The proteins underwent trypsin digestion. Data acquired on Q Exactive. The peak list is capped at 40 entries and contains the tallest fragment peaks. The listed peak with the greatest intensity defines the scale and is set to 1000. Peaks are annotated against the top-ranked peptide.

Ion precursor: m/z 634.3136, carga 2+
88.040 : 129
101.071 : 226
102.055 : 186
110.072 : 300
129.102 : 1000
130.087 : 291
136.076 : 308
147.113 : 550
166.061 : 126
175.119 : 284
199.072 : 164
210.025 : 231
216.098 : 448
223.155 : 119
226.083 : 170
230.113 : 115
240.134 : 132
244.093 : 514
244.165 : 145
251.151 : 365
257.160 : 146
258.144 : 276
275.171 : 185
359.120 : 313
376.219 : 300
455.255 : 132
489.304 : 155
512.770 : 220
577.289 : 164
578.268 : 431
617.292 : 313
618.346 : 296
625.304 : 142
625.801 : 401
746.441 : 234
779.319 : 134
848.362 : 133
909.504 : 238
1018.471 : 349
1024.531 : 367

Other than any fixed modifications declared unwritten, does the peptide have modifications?
No modifications to list.

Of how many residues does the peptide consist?
The peptide has 10 residues.

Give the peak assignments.
147.113 is y1 +K, 275.171 is y2 +Q, 376.219 is y3 +T, 489.304 is y4 +I, 618.346 is y5 +E, 746.441 is y6 +K, 909.504 is y7 +Y, 455.255 is y7^2+, 1024.531 is y8 +D, 512.770 is y8^2+, 577.289 is y9^2+ +E, 244.093 is b2 +NE, 359.120 is b3 +D, 779.319 is b6 +YKE, 129.102 is y1-H2O, 130.087 is y1-NH3, 257.160 is y2-H2O, 258.144 is y2-NH3, 226.083 is b2-H2O, 216.098 is a2, 625.304 is p-H2O^2+, 625.801 is p-NH3^2+, 230.113 is int(TQ), 88.040 is immonium D, 101.071 is immonium Q, 102.055 is immonium E, 136.076 is immonium Y

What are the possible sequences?
- NEDYKEITQK [0.99]